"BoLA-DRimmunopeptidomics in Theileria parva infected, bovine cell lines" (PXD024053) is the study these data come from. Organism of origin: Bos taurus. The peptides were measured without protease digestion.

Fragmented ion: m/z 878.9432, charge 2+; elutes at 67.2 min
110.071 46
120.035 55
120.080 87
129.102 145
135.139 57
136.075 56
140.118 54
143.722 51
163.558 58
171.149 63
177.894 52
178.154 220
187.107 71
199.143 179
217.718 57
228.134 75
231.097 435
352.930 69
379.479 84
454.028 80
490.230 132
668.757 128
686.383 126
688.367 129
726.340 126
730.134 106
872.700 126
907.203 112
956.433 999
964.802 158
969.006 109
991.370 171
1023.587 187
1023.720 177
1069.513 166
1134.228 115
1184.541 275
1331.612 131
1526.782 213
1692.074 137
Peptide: VVINFDLPVDKDGNPD
Match confidence: 90%
Chemical formula: C78H121N19O27 | Calculated monoisotopic mass: 1755.8679 Da | Mass error: +2.2 ppm | Share of listed intensity explained: 50% | Cleavages seen: 6 of 15 | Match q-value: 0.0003 | Order not fixed by the main ion series: I3-N4, P8-N14, P15-D16
Peaks accounted for: 956.43: y9, 231.10: y2, 1184.54: y11, 1526.78: b14, 199.14: b2, 1069.51: y10, 490.23: int(INFD), 1331.61: y12, 688.37: b6, 120.08: F immonium, 228.13: int(IN), 171.15: a2